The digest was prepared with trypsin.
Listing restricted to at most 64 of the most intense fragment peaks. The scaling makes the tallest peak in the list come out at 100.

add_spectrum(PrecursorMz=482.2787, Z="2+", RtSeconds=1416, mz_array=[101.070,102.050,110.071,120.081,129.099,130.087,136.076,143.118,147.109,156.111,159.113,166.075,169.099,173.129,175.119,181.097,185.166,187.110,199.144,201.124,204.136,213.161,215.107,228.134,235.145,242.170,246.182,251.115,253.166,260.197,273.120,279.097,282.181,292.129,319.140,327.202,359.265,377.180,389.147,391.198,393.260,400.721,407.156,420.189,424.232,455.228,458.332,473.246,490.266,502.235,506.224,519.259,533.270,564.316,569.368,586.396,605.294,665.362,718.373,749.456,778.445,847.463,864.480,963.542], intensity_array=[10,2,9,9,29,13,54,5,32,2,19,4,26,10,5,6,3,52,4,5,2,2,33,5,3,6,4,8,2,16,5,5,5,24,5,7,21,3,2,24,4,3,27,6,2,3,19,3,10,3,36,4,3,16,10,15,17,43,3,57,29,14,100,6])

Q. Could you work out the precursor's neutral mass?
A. Neutral mass: 962.543 Da; formula: (m/z − 1.00728) × 2.

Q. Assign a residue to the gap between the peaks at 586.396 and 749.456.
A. A gap of 163.060 fits tyrosine (Y), residue mass 163.063.

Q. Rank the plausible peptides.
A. {"VDYQVVLK": "very strong, 99%"}

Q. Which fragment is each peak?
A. 101.070 [Imm-Q], 130.087 [y1-NH3], 136.076 [Imm-Y], 185.166 [VL-CO internal], 187.110 [a2], 199.144 [VV internal], 213.161 [VL internal], 228.134 [QV internal], 260.197 [y2], 279.097 [DY internal], 292.129 [YQ internal], 327.202 [QVV internal], 359.265 [y3], 391.198 [YQV internal], 407.156 [DYQ internal], 424.232 [y7-NH3^2+], 458.332 [y4], 490.266 [YQVV internal], 506.224 [b4], 569.368 [y5-NH3], 586.396 [y5], 605.294 [b5], 749.456 [y6], 847.463 [y7-NH3], 864.480 [y7]

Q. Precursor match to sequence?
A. Calculated m/z: 482.2791; error: -0.9 ppm.

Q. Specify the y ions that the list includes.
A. y2, y3, y4, y5, y6 and y7.

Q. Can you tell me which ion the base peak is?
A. m/z 864.480 is identified as y7, representing the last 7 residues (DYQVVLK), charge 1+.

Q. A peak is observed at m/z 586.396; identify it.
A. m/z 586.396 is assigned as y5, that is, the last 5 residues (QVVLK), charge 1+.